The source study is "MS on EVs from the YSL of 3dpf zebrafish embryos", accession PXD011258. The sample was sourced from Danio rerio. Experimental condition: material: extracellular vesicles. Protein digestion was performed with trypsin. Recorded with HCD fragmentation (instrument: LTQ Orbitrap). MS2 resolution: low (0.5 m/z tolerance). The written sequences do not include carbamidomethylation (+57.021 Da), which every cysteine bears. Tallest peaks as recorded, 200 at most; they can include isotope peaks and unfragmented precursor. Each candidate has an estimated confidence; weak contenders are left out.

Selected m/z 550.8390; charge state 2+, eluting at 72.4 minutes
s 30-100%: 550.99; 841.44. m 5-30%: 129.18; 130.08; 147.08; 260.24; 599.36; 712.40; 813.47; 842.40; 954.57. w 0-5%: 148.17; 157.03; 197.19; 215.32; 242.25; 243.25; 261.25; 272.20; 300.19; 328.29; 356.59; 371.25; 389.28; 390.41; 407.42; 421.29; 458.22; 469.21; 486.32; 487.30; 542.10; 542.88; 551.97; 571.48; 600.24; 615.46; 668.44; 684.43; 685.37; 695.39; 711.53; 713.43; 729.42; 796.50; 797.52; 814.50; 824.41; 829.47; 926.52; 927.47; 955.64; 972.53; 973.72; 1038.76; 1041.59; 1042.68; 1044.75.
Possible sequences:
#1 LYIPKPEIK (confidence 95%)
Molecular formula: C54H89N11O13
Calculated mass: 1099.6641 Da
Error: -0.6 ppm
Share of listed intensity explained: 51%
Backbone bonds with an ion: 4 of 8
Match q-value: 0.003
Organism: Danio rerio
Neutral mass: 1099.663 Da
Peak labels:
147.08  y1
260.24  y2
389.28  y3
486.32  y4
615.46  b5
712.40  b6
841.44  b7
421.29  b7 2+
954.57  b8
129.18  y1-H2O
242.25  y2-H2O
243.25  y2-NH3
371.25  y3-H2O
695.39  b6-NH3
824.41  b7-NH3
684.43  a6
813.47  a7
926.52  a8
542.10  precursor-H2O 2+
390.41  y3 13C
713.43  b6 13C
842.40  b7 13C
955.64  b8 13C